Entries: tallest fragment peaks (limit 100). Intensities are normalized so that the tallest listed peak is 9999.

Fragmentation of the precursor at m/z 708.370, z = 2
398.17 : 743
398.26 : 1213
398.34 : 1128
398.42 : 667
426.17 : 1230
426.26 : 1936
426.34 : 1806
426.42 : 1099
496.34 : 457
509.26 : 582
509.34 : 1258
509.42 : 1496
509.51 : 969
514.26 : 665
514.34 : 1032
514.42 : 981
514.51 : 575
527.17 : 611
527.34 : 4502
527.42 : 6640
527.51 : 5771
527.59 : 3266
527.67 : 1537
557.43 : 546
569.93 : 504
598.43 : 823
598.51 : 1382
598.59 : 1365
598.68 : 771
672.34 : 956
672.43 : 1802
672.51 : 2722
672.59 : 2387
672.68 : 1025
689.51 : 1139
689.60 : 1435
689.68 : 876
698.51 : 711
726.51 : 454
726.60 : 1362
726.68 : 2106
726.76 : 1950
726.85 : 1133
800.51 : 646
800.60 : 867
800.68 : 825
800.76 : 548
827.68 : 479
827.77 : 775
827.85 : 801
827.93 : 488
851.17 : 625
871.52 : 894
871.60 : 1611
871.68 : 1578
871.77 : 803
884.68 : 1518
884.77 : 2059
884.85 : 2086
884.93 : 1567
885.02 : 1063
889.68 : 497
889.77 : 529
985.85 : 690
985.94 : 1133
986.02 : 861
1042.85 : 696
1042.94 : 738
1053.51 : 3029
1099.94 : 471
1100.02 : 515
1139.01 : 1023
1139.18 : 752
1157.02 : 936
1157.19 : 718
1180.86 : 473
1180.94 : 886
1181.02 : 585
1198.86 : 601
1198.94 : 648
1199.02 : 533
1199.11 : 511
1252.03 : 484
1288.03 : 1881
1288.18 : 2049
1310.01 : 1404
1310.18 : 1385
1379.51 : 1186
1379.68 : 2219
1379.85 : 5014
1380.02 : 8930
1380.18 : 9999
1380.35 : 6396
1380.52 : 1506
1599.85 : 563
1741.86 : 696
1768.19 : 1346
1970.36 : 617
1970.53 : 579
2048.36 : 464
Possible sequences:
#1 AGMGGGTGTGAAPVIAK (90%)
Monoisotopic mass: 1414.7238 Da | Share of listed intensity explained: 19% | Cleavages seen: 11 of 16 | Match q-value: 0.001 | From protein: Cell division protein FtsZ (ftsZ, A0AAE2EJT1) | Residues: 100-116 | Neutral mass: 1414.725 Da | Specificity: one end was not made by the enzyme
Annotation: 509.42: y5-H2O; 514.34: b7-H2O; 527.42: y5; 598.51: y6; 672.51: b9-H2O; 726.68: y8; 800.60: b11-H2O; 827.85: y9; 871.60: b12-H2O; 884.85: y10; 889.77: b12; 985.94: y11; 1042.94: y12; 1100.02: y13; 1157.02: y14; 1180.94: b15-H2O; 1198.94: b15; 1252.03: b16-H2O; 1288.03: y15

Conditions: Species listed for the study: Mycoplasmoides genitalium G37 and Mycoplasma mycoides subsp. capri str. GM12. Recorded for this sample: strain: JCVI-Syn3A; material: membrane-enriched cell fraction; genotype: synthetic minimal genome; medium: SP4 medium with 3 mg/mL maltose; time: stationary phase; extract: trypsin/Lys-C digest, C18 cleanup. Protease: trypsin. MS/MS acquired on LTQ Orbitrap Velos Pro. Fragment tolerance: 0.5 m/z.